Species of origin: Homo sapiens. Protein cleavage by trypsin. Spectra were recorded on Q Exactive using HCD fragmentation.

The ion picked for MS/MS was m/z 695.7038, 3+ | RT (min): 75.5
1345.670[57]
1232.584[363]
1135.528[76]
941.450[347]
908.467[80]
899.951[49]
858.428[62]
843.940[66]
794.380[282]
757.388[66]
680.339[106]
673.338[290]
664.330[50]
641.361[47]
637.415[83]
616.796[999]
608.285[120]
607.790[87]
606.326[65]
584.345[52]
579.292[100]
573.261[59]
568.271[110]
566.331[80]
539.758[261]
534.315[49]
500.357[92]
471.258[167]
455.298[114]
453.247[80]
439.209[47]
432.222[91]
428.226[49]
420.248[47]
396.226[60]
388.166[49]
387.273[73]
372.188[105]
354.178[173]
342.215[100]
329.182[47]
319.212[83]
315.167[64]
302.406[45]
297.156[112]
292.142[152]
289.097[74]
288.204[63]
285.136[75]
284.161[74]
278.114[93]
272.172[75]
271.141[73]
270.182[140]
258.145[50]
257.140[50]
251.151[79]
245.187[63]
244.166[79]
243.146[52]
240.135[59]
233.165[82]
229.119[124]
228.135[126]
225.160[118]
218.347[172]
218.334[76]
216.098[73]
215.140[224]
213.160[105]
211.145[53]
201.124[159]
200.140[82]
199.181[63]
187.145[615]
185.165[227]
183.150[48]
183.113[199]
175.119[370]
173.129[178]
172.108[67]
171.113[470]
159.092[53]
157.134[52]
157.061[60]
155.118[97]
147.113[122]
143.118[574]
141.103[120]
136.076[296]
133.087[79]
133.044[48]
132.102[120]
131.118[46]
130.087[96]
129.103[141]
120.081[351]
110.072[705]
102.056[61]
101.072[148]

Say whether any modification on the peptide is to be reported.
Yes (a diglycine remnant of ubiquitin on K5).

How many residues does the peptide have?
Peptide length = 18 residues.

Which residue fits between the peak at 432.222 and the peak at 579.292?
The spacing comes out at 147.070. That corresponds to phenylalanine (F), residue mass 147.068.

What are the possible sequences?
* GLVEK(+114.04)VLPGHFNTFGAER	99%

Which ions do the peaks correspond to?
175.119: y_1, 432.222: y_4, 579.292: y_5, 680.339: y_6, 794.380: y_7, 941.450: y_8, 539.758: y_9++, 1135.528: y_10, 568.271: y_10++, 1232.584: y_11, 616.796: y_11++, 1345.670: y_12, 673.338: y_12++, 843.940: y_14++, 908.467: y_15++, 171.113: b_2, 270.182: b_3, 641.361: b_5, 607.790: y_11-H2O++, 608.285: y_11-NH3++, 664.330: y_12-H2O++, 899.951: y_15-NH3++, 143.118: a_2, 183.150: internal LP-CO, 185.165: internal LV-CO, 201.124: internal VE-CO, 211.145: internal LP, 213.160: internal LV, 216.098: internal NT, 229.119: internal VE, 257.140: internal HF-CO, 285.136: internal HF, 292.142: internal PGH, 342.215: internal K(+114.04)V, 354.178: internal EK(+114.04)-H2O, 372.188: internal EK(+114.04), 439.209: internal PGHF, 453.247: internal VEK(+114.04)-H2O, 455.298: internal K(+114.04)VL, 471.258: internal VEK(+114.04), 584.345: internal LVEK(+114.04), 102.056: E immonium, 110.072: H immonium, 120.081: F immonium